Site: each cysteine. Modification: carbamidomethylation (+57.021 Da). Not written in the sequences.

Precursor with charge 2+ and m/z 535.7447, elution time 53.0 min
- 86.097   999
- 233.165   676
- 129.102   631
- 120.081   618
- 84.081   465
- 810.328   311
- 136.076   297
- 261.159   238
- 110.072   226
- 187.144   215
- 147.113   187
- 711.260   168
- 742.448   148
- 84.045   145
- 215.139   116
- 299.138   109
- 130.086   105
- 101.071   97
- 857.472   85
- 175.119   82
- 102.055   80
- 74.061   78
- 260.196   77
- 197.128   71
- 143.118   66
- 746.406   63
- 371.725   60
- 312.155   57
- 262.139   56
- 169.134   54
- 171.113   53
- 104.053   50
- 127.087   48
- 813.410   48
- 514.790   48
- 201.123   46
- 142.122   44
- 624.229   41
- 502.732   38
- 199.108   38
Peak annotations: 147.113: y1 +K; 262.139: y2 +D; 624.229: y5 +CSD; 711.260: y6 +S; 810.328: y7 +V; 261.159: b2 +FI; 129.102: y1-H2O; 130.086: y1-NH3; 233.165: a2; 84.081: immonium K-NH3; 86.097: immonium L/I; 120.081: immonium F
Peptide: FIVSCSDDK
Match probability: 0.99
Mods: only the fixed ones
Calculated monoisotopic mass: 1069.4750 Da
Explained intensity: 64%
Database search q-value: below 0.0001
Protein's organism: Nematostella vectensis
Precursor neutral mass: 1069.475 Da
Order taken from the database: F1-I2, C5-D7

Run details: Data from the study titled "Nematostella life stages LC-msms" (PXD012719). The sample was taken from Nematostella vectensis. Proteolysis was carried out with trypsin. Peptides were fragmented with HCD and the spectra were recorded on Q Exactive.